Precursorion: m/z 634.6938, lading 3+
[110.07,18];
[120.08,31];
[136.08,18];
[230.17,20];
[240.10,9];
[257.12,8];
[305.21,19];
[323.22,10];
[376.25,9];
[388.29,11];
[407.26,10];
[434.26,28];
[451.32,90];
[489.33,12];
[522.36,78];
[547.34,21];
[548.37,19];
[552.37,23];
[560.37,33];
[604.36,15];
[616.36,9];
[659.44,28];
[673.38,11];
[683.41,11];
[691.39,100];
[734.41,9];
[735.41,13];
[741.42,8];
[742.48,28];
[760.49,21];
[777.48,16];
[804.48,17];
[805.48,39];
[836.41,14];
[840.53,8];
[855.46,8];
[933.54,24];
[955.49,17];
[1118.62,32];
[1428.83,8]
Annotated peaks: 451.32 (y1 +K[TMTpro]), 552.37 (y2 +T), 683.41 (y3 +M), 376.25 (b1 +[TMTpro]-A), 489.33 (b2 +I), 560.37 (b3 +A), 659.44 (b4 +V), 760.49 (b5 +T), 742.48 (b5-H2O), 305.21 (whole tag)
Ranking:
1. [TMTpro]-AIAVTAQEMMTK[TMTpro]: 0.99
Modified residues: a TMTpro tag on the N-terminus and a TMTpro tag on K12 | Elemental formula: C70[13C]14H146N16[15N]4O24S2 | Theoretical neutral mass: 1901.0611 Da | Precursor mass error: -0.8 ppm | Matched intensity: 30% | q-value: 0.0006 | Protein match: Talin 2 (Tln2, A0A1L1SQ51) | Organism: Mus musculus | Order not shown by the fragments: A6-M9

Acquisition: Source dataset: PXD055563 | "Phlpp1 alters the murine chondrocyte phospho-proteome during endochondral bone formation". In terms of species, the sample is from Mus musculus. Sample details: material: chondrocytes; extract: total protein (unenriched); fraction: 12. Digestion of the proteins employed trypsin. Acquisition was done on Orbitrap Fusion Lumos.